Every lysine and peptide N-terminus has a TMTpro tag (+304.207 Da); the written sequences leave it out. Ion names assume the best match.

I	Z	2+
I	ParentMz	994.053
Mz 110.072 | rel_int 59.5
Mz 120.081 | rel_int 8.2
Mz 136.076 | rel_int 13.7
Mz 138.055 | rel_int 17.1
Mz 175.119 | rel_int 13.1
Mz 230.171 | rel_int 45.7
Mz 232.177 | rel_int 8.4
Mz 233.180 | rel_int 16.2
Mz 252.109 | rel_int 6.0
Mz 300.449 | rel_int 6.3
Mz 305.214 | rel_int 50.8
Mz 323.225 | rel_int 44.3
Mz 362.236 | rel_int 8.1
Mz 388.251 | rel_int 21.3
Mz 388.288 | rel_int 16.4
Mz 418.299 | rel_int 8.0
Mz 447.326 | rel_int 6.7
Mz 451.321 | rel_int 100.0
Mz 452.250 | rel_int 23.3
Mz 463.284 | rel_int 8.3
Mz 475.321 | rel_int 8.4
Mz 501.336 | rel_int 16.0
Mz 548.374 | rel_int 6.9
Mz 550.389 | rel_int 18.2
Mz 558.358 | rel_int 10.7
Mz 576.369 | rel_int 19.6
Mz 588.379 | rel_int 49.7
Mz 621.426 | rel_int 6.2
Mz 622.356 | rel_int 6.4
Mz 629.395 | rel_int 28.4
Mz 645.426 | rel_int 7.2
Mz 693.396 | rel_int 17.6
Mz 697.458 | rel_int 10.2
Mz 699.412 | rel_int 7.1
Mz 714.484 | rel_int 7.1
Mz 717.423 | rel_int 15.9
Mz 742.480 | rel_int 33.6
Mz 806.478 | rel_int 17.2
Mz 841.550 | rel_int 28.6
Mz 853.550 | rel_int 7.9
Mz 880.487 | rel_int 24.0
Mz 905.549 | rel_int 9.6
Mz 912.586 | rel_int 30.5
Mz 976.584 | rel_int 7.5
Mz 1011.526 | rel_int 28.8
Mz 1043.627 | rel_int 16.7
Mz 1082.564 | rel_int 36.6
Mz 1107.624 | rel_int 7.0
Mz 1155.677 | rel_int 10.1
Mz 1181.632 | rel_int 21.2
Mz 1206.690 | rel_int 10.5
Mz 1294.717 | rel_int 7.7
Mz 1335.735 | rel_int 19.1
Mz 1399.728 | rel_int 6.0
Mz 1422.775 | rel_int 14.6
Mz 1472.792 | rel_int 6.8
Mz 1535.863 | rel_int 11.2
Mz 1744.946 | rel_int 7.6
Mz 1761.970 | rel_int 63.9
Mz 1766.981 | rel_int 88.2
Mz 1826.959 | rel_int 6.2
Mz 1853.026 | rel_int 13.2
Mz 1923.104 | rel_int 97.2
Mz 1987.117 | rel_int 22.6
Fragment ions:
m/z 451.321: y(1)
m/z 588.379: y(2)
m/z 717.423: y(3)
m/z 880.487: y(4)
m/z 1011.526: y(5)
m/z 1082.564: y(6)
m/z 1181.632: y(7)
m/z 1294.717: y(8)
m/z 1422.775: y(10)
m/z 1535.863: y(11)
m/z 452.250: b(1)
m/z 622.356: b(3)
m/z 693.396: b(4)
m/z 806.478: b(5)
m/z 905.549: b(6)
m/z 976.584: b(7)
m/z 1107.624: b(8)
m/z 1399.728: b(10)
m/z 699.412: y(3)-H2O
m/z 501.336: b(2)-CH4SO
m/z 558.358: b(3)-CH4SO
m/z 629.395: b(4)-CH4SO
m/z 742.480: b(5)-CH4SO
m/z 841.550: b(6)-CH4SO
m/z 912.586: b(7)-CH4SO
m/z 1043.627: b(8)-CH4SO
m/z 1206.690: b(9)-CH4SO
m/z 1335.735: b(10)-CH4SO
m/z 1472.792: b(11)-CH4SO
m/z 110.072: immonium H
m/z 136.076: immonium Y
m/z 305.214: intact tag
Best candidate: M(ox)LGALVAMYEHK, probability 0.99
Share of listed intensity explained: 54%; Bond coverage: 11 of 11; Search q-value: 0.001; Protein match: Glucose-6-phosphate isomerase (GPI, P06744); Residues: 486-497; Cleavage: one end was not made by the enzyme; Order not shown by the fragments: none

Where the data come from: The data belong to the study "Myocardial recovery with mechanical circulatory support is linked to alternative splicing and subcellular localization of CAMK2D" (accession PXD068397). Sample: Homo sapiens. Digest: trypsin. The peptides were measured on Q Exactive HF-X. The peak lists were processed by MaxQuant, which moves fragments of known charge to their 1+ m/z.